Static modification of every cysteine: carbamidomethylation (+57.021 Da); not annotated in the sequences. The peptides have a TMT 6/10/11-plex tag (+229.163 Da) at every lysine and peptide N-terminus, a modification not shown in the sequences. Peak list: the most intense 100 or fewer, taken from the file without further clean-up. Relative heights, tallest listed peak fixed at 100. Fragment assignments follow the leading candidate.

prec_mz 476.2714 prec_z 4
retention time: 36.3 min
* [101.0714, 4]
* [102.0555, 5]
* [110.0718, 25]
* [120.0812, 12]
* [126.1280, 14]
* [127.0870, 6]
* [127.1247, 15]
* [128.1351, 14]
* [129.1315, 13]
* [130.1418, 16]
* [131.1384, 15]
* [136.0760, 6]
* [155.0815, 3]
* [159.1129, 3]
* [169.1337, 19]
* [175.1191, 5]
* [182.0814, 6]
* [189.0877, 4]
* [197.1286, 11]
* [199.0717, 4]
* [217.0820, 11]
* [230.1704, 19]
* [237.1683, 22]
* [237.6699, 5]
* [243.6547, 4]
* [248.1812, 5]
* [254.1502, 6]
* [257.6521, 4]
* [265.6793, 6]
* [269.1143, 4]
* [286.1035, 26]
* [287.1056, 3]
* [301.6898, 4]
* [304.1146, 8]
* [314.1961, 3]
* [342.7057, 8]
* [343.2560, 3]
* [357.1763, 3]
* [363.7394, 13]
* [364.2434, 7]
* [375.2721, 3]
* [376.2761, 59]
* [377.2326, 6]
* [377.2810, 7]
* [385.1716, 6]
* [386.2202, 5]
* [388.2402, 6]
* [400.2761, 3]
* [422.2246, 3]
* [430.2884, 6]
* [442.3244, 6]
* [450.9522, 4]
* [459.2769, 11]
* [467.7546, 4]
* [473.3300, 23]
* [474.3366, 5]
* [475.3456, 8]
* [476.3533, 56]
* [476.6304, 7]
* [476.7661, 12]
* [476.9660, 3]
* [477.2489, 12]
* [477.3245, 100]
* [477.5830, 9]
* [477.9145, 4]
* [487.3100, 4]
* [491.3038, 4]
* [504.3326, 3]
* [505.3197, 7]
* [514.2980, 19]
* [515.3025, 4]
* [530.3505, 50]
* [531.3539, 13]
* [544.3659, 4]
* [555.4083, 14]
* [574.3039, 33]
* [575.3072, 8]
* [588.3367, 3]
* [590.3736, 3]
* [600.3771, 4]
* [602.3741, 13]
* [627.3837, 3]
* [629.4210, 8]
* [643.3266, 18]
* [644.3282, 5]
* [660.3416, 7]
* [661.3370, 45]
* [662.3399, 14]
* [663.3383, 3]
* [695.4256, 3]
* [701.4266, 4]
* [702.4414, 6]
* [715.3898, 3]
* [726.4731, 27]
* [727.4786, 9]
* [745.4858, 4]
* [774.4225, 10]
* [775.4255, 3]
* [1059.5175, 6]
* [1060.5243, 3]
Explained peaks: 376.2761 -> y1 +K, 473.3300 -> y2 +P, 237.1683 -> y2^2, 530.3505 -> y3 +G, 265.6793 -> y3^2, 629.4210 -> y4 +V, 726.4731 -> y5 +P, 363.7394 -> y5^2, 388.2402 -> b2 +SA, 459.2769 -> b3 +A, 574.3039 -> b4 +D, 661.3370 -> b5 +S, 774.4225 -> b6 +I, 643.3266 -> b5-18, 1059.5175 -> b9-18, 127.0870 -> int(GP-28), 155.0815 -> int(GP), 169.1337 -> int(VP-28), 189.0877 -> int(SE-28), 197.1286 -> int(VP), 199.0717 -> int(SE-18), 217.0820 -> int(SE), 254.1502 -> int(PVG), 286.1035 -> int(SES-18), 304.1146 -> int(SES), 102.0555 -> imm(E), 230.1704 -> tag ion, 126.1280 -> reporter, 127.1247 -> reporter, 128.1351 -> reporter, 129.1315 -> reporter, 130.1418 -> reporter, 131.1384 -> reporter, 237.6699 -> y2^2 M+1, 287.1056 -> int(SES-18) M+1, 364.2434 -> y5^2 M+1, 377.2810 -> y1 M+1, 474.3366 -> y2 M+1, 531.3539 -> y3 M+1, 575.3072 -> b4 M+1, 644.3282 -> b5-18 M+1, 662.3399 -> b5 M+1, 663.3383 -> b5 M+2, 727.4786 -> y5 M+1, 775.4255 -> b6 M+1, 1060.5243 -> b9-18 M+1
Putative peptide: SAADSISESVPVGPK (prob. 99%)
Modified residues: only the fixed ones | Chemical formula: C77[13C]8H142N18[15N]2O28 | Calculated monoisotopic mass: 1901.0512 Da | Intensity explained: 57% | Backbone bonds with an ion: 10 of 14 | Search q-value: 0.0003 | Source protein: Ubiquitin carboxyl-terminal hydrolase (Usp5, A6ILL7) | Protein positions: 779-793 | Species: Rattus norvegicus | Order taken from the database: S1-A2, S7-V10

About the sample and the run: The analysed material came from Rattus norvegicus. Recorded for this sample: material: adenohypophysis; multiplexed conditions: negative control and GnRH (gonadorelin) treated. Proteins were proteolysed with trypsin. Fragmentation: HCD; instrument: Q Exactive HF.